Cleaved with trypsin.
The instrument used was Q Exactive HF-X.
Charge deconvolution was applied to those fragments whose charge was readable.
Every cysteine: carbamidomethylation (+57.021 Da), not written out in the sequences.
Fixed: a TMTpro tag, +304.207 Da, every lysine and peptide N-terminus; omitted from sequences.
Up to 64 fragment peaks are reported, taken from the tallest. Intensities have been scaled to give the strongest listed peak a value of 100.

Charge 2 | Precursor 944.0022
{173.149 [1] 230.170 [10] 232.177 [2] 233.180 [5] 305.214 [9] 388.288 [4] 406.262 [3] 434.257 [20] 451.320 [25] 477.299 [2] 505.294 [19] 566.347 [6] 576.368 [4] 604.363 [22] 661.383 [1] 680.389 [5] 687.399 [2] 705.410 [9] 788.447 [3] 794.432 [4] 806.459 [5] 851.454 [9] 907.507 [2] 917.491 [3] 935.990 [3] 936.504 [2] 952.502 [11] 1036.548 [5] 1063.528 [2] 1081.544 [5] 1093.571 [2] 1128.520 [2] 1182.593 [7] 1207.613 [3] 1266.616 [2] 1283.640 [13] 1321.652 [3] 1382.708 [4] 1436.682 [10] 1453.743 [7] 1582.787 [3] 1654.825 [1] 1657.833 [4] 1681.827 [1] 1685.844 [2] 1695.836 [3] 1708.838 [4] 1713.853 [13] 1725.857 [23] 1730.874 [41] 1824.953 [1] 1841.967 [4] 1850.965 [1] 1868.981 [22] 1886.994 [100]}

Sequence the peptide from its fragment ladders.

The 2+ precursor ion, m/z 944.0022, has neutral mass 1885.990 Da.

The y series is read from the C-terminus and starts from water plus a proton (19.018):
y1 451.320: +432.302 = K(+304.21)
y2 566.347: +115.027 = D
y3 680.389: +114.042 = N
y4 794.432: +114.043 = N
y5 851.454: +57.022 = G
y6 952.502: +101.048 = T
y7 1081.544: +129.042 = E
y8 1182.593: +101.049 = T
y9 1283.640: +101.047 = T
y10 1382.708: +99.068 = V
y11 1453.743: +71.035 = A
How far from the last y ion to MH+? 433.25 = E with the terminal +304.21

b series | from N-terminus | start H+ (1.007):
b1 434.257: +433.250 = E with the terminal +304.21
b2 505.294: +71.037 = A
b3 604.363: +99.069 = V
b4 705.410: +101.047 = T
b5 806.459: +101.049 = T
b7 1036.548: +230.089 = a gap that could be E + T, or M + V
b8 1093.571: +57.023 = G
b9 1207.613: +114.042 = N
b10 1321.652: +114.039 = N
b11 1436.682: +115.030 = D
Final b -> MH+ less water: 432.30 = K(+304.21)

Matched peptide: EAVTTETGNNDK. Calculated mass: 1885.988 Da.

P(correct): 99%
Ions assigned: 305.214 cleaved tag, 406.262 a1+, 434.257 b1+, 451.320 y1+, 477.299 a2+, 505.294 b2+, 566.347 y2+, 576.368 a3+, 604.363 b3+, 680.389 y3+, 687.399 b4-H2O+, 705.410 b4+, 788.447 b5-H2O+, 794.432 y4+, 806.459 b5+, 851.454 y5+, 917.491 b6-H2O+, 952.502 y6+, 1036.548 b7+, 1063.528 y7-H2O+, 1081.544 y7+, 1093.571 b8+, 1182.593 y8+, 1207.613 b9+, 1266.616 y9-NH3+, 1283.640 y9+, 1321.652 b10+, 1382.708 y10+, 1436.682 b11+, 1453.743 y11+, 1886.994 p+